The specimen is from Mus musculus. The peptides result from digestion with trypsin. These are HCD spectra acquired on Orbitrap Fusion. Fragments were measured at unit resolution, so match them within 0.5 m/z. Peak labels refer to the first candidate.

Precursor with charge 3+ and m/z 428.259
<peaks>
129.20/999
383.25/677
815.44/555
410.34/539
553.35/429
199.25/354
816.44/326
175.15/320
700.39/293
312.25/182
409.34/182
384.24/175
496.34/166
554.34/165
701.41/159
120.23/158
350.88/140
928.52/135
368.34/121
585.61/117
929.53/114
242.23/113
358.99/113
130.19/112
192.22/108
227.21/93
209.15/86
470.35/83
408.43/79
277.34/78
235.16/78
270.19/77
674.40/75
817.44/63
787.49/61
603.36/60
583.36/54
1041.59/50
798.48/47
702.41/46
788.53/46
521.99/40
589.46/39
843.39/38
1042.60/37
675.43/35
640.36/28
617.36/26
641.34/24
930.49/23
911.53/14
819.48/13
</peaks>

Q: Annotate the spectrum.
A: 383.25 -> y3; 815.44 -> y7; 553.35 -> y5; 816.44 -> y7 M+1; 175.15 -> y1; 700.39 -> y6; 312.25 -> y2; 384.24 -> y3 M+1; 496.34 -> y4; 554.34 -> y5 M+1; 701.41 -> y6 M+1; 120.23 -> immonium F; 350.88 -> y6++; 928.52 -> y8; 585.61 -> y10++; 242.23 -> b2; 192.22 -> y3++; 408.43 -> y7++; 277.34 -> y5++; 787.49 -> b7; 583.36 -> b5; 1041.59 -> y9; 798.48 -> y7-NH3; 1042.60 -> y9 M+1

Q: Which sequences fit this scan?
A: IKLIDFGIAHR - 99%

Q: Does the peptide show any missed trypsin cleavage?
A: No cut occurred after K2, so the count is 1.